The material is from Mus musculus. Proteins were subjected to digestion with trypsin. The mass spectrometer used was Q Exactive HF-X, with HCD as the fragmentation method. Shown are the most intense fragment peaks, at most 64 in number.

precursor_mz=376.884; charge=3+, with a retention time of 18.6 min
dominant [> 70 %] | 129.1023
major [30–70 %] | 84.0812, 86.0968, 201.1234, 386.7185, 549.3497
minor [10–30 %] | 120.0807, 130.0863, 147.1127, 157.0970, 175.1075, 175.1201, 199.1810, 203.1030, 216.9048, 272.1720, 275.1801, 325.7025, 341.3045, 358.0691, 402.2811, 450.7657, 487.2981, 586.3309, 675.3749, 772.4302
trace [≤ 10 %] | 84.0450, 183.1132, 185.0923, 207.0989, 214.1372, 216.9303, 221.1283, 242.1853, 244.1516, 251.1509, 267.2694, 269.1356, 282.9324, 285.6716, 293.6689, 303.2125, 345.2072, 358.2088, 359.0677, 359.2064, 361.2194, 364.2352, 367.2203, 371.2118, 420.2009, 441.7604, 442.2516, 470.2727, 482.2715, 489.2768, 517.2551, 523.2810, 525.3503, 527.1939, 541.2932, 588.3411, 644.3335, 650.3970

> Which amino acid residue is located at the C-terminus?
Lysine (K)

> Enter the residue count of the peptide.
It has 10 residues.

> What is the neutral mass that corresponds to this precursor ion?
Using (m/z − 1.00728) × 3, the mass is 1127.630 Da.

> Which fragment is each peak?
Imm-K-NH3 = 84.0812 | Imm-L/I = 86.0968 | y1-H2O = 129.1023 | y1-NH3 = 130.0863 | y1 = 147.1127 | a2 = 201.1234 | y4 2+ = 244.1516 | y5-H2O 2+ = 285.6716 | parent-NH3 3+ = 371.2118 | y7 2+ = 386.7185 | y8-H2O 2+ = 441.7604 | y8-NH3 2+ = 442.2516 | y8 2+ = 450.7657 | y4-NH3 = 470.2727 | y4 = 487.2981 | b5-H2O = 523.2810 | b5 = 541.2932 | y5 = 588.3411 | y6 = 675.3749 | y7 = 772.4302

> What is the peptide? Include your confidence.
DLKPSTPRSK
Conf.: confident